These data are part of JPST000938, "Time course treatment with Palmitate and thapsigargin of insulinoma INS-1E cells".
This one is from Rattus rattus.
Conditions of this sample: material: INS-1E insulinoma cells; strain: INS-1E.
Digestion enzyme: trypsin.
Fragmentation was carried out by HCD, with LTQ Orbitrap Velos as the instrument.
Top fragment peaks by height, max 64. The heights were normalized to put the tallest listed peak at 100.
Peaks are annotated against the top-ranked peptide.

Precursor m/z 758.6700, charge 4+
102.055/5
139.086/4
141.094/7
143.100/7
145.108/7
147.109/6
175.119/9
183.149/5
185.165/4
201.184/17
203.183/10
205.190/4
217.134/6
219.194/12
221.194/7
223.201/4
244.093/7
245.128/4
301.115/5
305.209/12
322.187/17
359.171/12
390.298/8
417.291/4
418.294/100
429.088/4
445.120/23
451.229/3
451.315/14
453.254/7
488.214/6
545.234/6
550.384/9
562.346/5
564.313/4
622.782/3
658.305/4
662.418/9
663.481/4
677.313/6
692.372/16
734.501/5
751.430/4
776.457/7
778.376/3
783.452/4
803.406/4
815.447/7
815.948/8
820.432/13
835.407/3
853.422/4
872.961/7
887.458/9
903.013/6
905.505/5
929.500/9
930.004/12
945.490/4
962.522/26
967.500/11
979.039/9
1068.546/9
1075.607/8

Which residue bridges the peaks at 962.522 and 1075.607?
Spacing 113.085 -> leucine or isoleucine (L/I), residue mass 113.084.

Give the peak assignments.
175.119 = y1; 322.187 = y2; 451.229 = y3; 564.313 = y4; 692.372 = y6; 820.432 = y7; 967.500 = y8; 1068.546 = y9; 815.447 = y11++; 872.961 = y12++; 929.500 = y13++; 979.039 = y14++; 418.294 = b1; 662.418 = b3; 776.457 = b4; 905.505 = b5; 962.522 = b6; 1075.607 = b7; 803.406 = y7-NH3; 945.490 = b6-NH3; 390.298 = a1; 217.134 = internal PF-CO; 244.093 = internal NE; 245.128 = internal PF; 301.115 = internal NEG; 359.171 = internal PFN; 488.214 = internal PFNE; 545.234 = internal PFNEG; 562.346 = internal EK[iTRAQ8plex]; 102.055 = immonium E; 305.209 = cleaved tag; 815.948 = y11++ M+1; 930.004 = y13++ M+1

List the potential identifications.
[iTRAQ8plex]-LPFNEGIVLDEK[iTRAQ8plex]TFQGALEFR (prob. 0.99)

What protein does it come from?
ATP-binding cassette sub-family B member 10, mitochondrial (Abcb10, Q5FVL8, Rattus norvegicus), residues 440 to 460.

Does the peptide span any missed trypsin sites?
Yes, 1: after K12.